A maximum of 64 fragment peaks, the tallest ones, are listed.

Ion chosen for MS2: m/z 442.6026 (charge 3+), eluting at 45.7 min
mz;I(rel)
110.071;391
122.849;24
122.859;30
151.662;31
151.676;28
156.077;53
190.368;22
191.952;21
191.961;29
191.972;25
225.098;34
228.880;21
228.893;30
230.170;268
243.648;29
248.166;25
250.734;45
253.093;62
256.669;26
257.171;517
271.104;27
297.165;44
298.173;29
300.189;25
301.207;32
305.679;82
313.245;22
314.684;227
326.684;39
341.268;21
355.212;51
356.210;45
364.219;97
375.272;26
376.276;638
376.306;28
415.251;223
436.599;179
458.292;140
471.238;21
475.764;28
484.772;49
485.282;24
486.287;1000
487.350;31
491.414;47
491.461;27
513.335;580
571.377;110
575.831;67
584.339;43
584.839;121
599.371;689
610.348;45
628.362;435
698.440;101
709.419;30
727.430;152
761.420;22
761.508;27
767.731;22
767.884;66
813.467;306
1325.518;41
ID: (tmt)-ANALVDHK(tmt) 99%
PTMs: a TMT 6/10/11-plex tag on the N-terminus and a TMT 6/10/11-plex tag on K8
Elemental formula: C53[13C]8H102N14[15N]2O16
Theoretical neutral mass: 1324.7869 Da
Precursor mass error: -0.7 ppm
Bond coverage: 7 of 7
Precursor neutral mass: 1324.786 Da
Order not shown by the fragments: none
Peak annotations: {"b3": 486.287, "b4": 599.371, "y1": 376.276, "y2": 513.335, "y2++": 257.171, "y3": 628.362, "imm H": 110.071, "b6": 813.467, "cleaved tag": 230.170, "y3++": 314.684, "b2": 415.251, "precursor-H2O+++": 436.599, "y4": 727.430, "a3": 458.292, "a4": 571.377, "b5": 698.440, "y4++": 364.219, "y3-H2O++": 305.679, "DH internal": 253.093, "y4-H2O++": 355.212, "y3-H2O": 610.348, "DH-CO internal": 225.098, "b1": 301.207, "y4-H2O": 709.419, "b7++": 475.764}

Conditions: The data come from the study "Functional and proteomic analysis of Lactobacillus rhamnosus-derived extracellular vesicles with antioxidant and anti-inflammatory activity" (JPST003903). The sample was taken from Lacticaseibacillus rhamnosus. The sample: strain: BS-Pro-8 (KCTC 15876BP); material: bacterial vesicles (extracellular vesicles and cell-derived vesicles, pooled); method: TMT 6-plex, nano-LC C18, Orbitrap Exploris 480; tmt channels: extracellular vesicles and cell-derived vesicles. Protein digestion was performed with trypsin. Fragmentation method: HCD.